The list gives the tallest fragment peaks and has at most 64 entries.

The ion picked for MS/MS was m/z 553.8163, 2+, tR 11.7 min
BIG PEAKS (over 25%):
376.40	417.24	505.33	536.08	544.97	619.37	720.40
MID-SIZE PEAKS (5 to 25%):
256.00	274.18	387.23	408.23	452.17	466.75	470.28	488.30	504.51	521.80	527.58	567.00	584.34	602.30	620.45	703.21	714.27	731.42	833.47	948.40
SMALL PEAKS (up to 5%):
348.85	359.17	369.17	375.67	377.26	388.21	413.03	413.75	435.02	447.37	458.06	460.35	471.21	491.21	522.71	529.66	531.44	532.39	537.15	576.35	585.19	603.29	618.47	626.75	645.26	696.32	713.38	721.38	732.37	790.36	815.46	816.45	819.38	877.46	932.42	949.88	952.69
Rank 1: SSVLTNEK(+229.16) (prob. 0.99)
Cleavages seen: 6 of 7
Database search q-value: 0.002
Identified fragments: y1 (376.40), y2 (505.33), y3 (619.37), y4 (720.40), y5 (833.47), y5++ (417.24), y6++ (466.75), b3 (274.18), b4 (387.23), b5 (488.30), b6 (602.30), b7 (731.42), y5-H2O (815.46), y5-NH3 (816.45), y5-H2O++ (408.23), b3-H2O (256.00), b4-H2O (369.17), b5-H2O (470.28), b6-H2O (584.34), b7-H2O (713.38), b7-NH3 (714.27), parent-H2O++ (544.97), y1 13C (377.26), b4 13C (388.21), b5-H2O 13C (471.21), b6 13C (603.29), y3 13C (620.45), y4 13C (721.38), b7 13C (732.37)

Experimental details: Species listed for the study: Homo sapiens and Mus musculus. Sample details: material: sorted blood reticulocytes; method: TMT multiplexed, SPS-MS3 with FAIMS; fraction: BPRP fraction 07. Enzyme used for proteolysis: trypsin. Which fragmentation method? CID. Fragments were measured at unit resolution, so match them within 0.5 m/z.